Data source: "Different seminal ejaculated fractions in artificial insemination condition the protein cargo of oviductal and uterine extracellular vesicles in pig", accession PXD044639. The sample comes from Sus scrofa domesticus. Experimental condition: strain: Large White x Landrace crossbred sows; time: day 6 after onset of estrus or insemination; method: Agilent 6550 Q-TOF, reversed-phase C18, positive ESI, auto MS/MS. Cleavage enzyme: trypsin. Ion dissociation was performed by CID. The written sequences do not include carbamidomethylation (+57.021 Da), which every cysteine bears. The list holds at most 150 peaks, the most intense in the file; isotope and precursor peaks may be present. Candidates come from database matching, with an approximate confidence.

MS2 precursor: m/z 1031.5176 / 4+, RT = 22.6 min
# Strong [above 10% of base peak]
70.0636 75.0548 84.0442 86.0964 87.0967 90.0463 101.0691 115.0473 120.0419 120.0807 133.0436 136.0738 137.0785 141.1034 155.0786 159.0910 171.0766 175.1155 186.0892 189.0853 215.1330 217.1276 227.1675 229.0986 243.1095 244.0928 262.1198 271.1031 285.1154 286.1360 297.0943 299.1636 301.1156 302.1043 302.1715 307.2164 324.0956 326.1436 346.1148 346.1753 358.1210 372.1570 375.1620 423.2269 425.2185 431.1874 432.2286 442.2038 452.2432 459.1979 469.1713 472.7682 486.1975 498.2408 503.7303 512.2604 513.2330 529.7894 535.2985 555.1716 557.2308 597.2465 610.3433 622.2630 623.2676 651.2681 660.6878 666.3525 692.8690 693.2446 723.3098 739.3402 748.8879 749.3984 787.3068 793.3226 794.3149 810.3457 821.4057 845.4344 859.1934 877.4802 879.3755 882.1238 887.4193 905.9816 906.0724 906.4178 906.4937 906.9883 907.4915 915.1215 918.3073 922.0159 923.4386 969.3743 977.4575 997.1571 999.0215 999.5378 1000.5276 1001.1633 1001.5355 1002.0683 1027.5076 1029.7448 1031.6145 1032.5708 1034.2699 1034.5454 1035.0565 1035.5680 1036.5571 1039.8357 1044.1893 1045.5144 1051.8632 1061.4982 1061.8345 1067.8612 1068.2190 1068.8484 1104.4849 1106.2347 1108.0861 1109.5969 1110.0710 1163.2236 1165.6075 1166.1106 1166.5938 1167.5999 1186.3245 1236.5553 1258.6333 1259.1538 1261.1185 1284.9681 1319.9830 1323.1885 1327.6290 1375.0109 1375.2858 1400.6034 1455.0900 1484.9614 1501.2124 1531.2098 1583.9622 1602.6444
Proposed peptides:
- STIYCNAIAQGGQDQWDFAWGQLQQAQLVNEADKLR - 0.90
Mods: only the fixed ones | Share of listed intensity explained: 34% | Bond coverage: 18 of 35 | Neutral mass: 4122.041 Da
Fragment assignments:
84.0442 immonium E-H2O
86.0964 immonium L/I
101.0691 immonium Q
120.0807 immonium F
133.0436 immonium C(cam)
136.0738 immonium Y
137.0785 immonium Y isotope
159.0910 immonium W
171.0766 b_2-H2O
175.1155 y_1
189.0853 b_2
243.1095 int. QGG
301.1156 int. GQD
302.1715 b_3
346.1148 int. CNA
423.2269 y_7++
459.1979 int. CNAI
472.7682 y_8++
666.3525 y_17+++
692.8690 y_12++
793.3226 b_7-NH3
810.3457 b_7
845.4344 y_7
877.4802 y_15++
882.1238 y_22+++
905.9816 y_16++
906.4178 b_8-NH3
923.4386 b_8
999.0215 y_17++
1001.1633 y_26+++
1034.5454 y_18++
1108.0861 y_19++
1165.6075 y_20++
1166.1106 y_20++ isotope
1236.5553 b_12
1258.6333 y_21++
1501.2124 y_26++